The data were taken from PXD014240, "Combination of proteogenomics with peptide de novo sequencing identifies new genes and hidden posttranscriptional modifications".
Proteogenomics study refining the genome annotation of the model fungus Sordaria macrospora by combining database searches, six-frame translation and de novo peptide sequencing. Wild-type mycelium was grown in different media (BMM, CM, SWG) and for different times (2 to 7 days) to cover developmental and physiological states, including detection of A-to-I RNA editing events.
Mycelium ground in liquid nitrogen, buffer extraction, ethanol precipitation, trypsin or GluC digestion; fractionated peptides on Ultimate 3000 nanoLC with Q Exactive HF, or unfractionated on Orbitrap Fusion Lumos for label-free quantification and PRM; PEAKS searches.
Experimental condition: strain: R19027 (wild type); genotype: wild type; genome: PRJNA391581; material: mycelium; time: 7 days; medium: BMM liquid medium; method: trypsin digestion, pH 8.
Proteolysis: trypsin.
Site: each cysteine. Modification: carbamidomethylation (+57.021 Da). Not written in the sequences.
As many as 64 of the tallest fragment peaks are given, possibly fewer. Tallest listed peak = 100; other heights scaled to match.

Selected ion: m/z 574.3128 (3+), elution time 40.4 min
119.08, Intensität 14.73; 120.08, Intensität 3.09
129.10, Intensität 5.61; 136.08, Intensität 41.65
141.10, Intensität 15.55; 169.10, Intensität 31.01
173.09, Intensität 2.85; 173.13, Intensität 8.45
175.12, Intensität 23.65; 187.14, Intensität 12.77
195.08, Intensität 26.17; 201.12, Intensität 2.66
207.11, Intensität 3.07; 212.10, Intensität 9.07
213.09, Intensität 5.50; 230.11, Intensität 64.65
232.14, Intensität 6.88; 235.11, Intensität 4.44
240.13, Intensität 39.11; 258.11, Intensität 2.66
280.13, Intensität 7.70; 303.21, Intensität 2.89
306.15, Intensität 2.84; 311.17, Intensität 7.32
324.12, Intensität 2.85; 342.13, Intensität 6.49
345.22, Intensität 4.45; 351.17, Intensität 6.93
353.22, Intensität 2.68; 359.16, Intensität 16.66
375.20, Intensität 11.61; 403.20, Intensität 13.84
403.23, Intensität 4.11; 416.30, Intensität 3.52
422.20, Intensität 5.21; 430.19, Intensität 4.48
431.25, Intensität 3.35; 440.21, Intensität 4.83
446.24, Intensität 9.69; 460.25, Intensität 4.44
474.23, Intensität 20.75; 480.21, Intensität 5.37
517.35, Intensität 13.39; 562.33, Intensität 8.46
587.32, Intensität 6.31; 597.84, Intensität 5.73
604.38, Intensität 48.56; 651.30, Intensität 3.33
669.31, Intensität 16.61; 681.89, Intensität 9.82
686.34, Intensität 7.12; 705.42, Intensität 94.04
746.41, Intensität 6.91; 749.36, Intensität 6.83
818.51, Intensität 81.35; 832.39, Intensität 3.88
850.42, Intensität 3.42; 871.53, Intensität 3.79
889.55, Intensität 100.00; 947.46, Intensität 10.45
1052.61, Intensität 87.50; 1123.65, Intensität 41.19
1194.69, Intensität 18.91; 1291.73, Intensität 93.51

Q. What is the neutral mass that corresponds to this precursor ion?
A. From (m/z − 1.00728) × 3 we get 1719.917 Da.

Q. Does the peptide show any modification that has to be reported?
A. No modification to report.

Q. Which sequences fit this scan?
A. TQEAPAAYALTSTIKR 0.99

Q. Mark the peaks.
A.
136.08: Imm-Y
141.10: internal-AP-CO
169.10: internal-AP
175.12: y1
207.11: internal-AY-CO
212.10: b2-H2O
213.09: b2-NH3
230.11: b2
235.11: internal-AY
240.13: internal-APA
258.11: internal-QE
303.21: y2
306.15: internal-AAY
311.17: internal-APAA
342.13: b3-NH3
353.22: y6++
359.16: b3
403.20: internal-PAAY
416.30: y3
430.19: b4
474.23: internal-PAAYA
517.35: y4
562.33: y10++
587.32: internal-PAAYAL
597.84: y11++
604.38: y5
651.30: b7-H2O
669.31: b7
681.89: y13++
705.42: y6
746.41: y14++
818.51: y7
832.39: b8
871.53: y8-H2O
889.55: y8
1052.61: y9
1123.65: y10
1194.69: y11
1291.73: y12

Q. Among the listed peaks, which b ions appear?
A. b2, b3, b4, b7 and b8.